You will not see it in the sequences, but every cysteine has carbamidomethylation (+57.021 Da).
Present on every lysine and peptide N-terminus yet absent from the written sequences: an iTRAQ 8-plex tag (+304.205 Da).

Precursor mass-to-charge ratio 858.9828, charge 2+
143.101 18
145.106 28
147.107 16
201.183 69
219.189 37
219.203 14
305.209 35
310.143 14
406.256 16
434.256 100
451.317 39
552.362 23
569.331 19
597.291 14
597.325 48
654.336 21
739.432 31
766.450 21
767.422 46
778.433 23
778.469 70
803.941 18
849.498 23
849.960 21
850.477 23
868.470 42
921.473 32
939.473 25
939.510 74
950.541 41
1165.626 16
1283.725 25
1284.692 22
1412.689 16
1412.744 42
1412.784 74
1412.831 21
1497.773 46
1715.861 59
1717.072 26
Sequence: EYGITAPETK (0.99)
Modifications: only the fixed ones
Formula: C63[13C]14H125N17[15N]2O24
Matched intensity: 49%
Bond coverage: 8 of 9
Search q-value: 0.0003
Order taken from the database: P7-E8
What each peak is:
406.256 a(1)
434.256 b(1)
451.317 y(1)
552.362 y(2)
569.331 a(2)
597.325 b(2)
654.336 b(3)
739.432 a(4)
767.422 b(4)
778.469 y(4)
849.498 y(5)
850.477 parent-NH3++
868.470 b(5)
939.510 b(6)
950.541 y(6)
1165.626 b(8)
1283.725 y(9)

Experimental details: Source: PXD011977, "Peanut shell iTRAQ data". Derived from Arachis hypogaea. Recorded for this sample: run type: fraction series; material: shell; extract: high-pH reversed-phase peptide fraction; itraq channels: mixed treatment conditions. The protease used was trypsin. Acquisition was done on TripleTOF 5600.